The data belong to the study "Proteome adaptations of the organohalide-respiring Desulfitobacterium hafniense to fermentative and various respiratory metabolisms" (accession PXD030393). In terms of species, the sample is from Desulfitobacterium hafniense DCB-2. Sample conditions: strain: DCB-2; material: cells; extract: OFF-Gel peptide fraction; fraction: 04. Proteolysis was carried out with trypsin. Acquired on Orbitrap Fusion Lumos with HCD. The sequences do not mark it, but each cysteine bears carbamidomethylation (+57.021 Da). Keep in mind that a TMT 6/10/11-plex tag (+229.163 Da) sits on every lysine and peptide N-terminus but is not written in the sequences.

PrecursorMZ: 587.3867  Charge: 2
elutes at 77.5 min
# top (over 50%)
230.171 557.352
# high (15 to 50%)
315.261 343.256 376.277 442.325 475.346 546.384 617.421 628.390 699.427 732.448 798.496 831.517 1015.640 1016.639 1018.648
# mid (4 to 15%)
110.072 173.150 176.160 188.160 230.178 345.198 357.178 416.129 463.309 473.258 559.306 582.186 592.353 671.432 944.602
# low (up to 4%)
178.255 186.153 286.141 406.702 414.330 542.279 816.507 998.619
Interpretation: IVDAAVK
Probability: 0.99
Close rivals: none in contention
Mods: only the fixed ones | Calculated monoisotopic mass: 1172.7535 Da | Error: +4.6 ppm | Bond coverage: 6 of 6 | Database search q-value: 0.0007 | Measured neutral mass: 1172.759 Da | Stretches of unproven order: none
Ion assignments: 230.171 (whole tag), 557.352 (b3), 343.256 (b1), 617.421 (y4), 376.277 (y1), 831.517 (y6), 699.427 (b5), 315.261 (a1), 732.448 (y5), 628.390 (b4), 475.346 (y2), 798.496 (b6), 546.384 (y3), 442.325 (b2), 357.178 (VDAA internal), 671.432 (a5), 286.141 (VDA internal), 414.330 (a2)